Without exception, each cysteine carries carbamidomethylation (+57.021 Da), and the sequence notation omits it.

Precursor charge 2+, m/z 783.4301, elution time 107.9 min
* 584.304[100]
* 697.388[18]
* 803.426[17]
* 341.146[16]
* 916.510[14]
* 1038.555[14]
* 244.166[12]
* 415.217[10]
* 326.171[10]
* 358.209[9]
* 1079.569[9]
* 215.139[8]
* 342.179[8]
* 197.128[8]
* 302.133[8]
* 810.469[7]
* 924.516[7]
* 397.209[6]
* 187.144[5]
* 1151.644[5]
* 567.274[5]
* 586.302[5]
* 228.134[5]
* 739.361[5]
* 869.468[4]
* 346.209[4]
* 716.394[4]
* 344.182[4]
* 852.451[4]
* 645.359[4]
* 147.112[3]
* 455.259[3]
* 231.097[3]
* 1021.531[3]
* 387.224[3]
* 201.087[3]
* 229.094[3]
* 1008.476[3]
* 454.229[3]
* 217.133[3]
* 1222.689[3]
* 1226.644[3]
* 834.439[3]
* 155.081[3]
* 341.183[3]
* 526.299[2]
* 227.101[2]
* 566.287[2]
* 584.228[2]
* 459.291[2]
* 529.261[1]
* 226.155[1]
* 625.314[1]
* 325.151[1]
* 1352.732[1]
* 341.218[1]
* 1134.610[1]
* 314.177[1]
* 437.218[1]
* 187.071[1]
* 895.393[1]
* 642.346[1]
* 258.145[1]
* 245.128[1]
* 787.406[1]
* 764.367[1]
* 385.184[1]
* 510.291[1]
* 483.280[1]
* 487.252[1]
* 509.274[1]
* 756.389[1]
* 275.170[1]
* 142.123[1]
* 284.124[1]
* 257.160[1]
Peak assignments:
y1: 147.11
y2: 244.17
y3: 358.21
y4: 487.25
y5: 584.30
y6: 697.39
y7: 810.47
y8: 924.52
y9: 1038.56
y10: 1151.64
y11: 1222.69
b2: 215.14
b3: 344.18
b4: 415.22
b6: 642.35
b7: 756.39
b8: 869.47
y2-H2O: 226.16
y3-NH3: 341.18
y5-NH3: 567.27
y9-NH3: 1021.53
y10-NH3: 1134.61
b2-H2O: 197.13
b3-H2O: 326.17
b4-H2O: 397.21
b5-H2O: 510.29
b6-NH3: 625.31
b7-NH3: 739.36
b8-NH3: 852.45
a2: 187.14
a4: 387.22
int. EA: 201.09
int. PE: 227.10
int. LN: 228.13
int. NN: 229.09
int. TE: 231.10
int. TEA-H2O: 284.12
int. TEA: 302.13
int. NLI: 341.22
int. LNN: 342.18
int. IPEN: 454.23
int. LNNL: 455.26
Assignment: LTEALNNLIPENPK
Reliability: 0.99
Modifications: none
Calculated mass: 1564.8461 Da
Bonds covered: 12 of 13
Protein: Propionyl-CoA carboxylase beta chain (pccB, Q6MGR4)
Taxon: Bdellovibrio bacteriovorus
Residues the ladder does not order: L1-T2
Further peaks fit a co-eluting peptide: GEGPFYLSAGEIAQK (2+, m/z 783.89): b2 187.07, y2 275.17, b4 341.15, y3 346.21, y4 459.29, y6 645.36, y7 716.39, b7 764.37, y8 803.43, y9 916.51, y10 1079.57, y11 1226.64

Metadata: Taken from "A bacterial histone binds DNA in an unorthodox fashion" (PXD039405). Digestion enzyme: trypsin. Frag. method: HCD.